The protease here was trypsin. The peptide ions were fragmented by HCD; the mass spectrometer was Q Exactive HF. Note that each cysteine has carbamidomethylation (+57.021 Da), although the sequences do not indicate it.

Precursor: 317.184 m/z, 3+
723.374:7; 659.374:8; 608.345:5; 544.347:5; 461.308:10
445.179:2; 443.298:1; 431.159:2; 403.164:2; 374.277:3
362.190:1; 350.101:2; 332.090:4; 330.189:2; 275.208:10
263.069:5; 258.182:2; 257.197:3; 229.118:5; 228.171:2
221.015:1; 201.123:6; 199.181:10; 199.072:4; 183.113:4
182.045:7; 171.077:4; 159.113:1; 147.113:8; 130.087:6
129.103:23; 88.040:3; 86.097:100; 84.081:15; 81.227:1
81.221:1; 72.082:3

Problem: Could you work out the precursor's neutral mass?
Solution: 948.530 Da [(m/z − 1.00728) × 3].

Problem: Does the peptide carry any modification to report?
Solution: Yes; oxidation on M4.

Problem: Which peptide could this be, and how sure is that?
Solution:
  LIDM(ox)SVKK [0.99]

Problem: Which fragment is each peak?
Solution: [(72.082, "imm. V"), (84.081, "imm. K-NH3"), (86.097, "imm. L/I"), (88.040, "imm. D"), (129.103, "y1-H2O"), (130.087, "y1-NH3"), (147.113, "y1"), (199.181, "a2"), (201.123, "internal ID-CO"), (228.171, "internal VK"), (229.118, "internal ID"), (257.197, "y2-H2O"), (258.182, "y2-NH3"), (263.069, "internal DM(ox)"), (275.208, "y2"), (330.189, "y6-CH4SO^2"), (332.090, "internal DM(ox)S-H2O"), (350.101, "internal DM(ox)S"), (362.190, "y6^2"), (374.277, "y3"), (443.298, "y4-H2O"), (461.308, "y4"), (544.347, "y5-CH4SO"), (608.345, "y5"), (659.374, "y6-CH4SO"), (723.374, "y6")]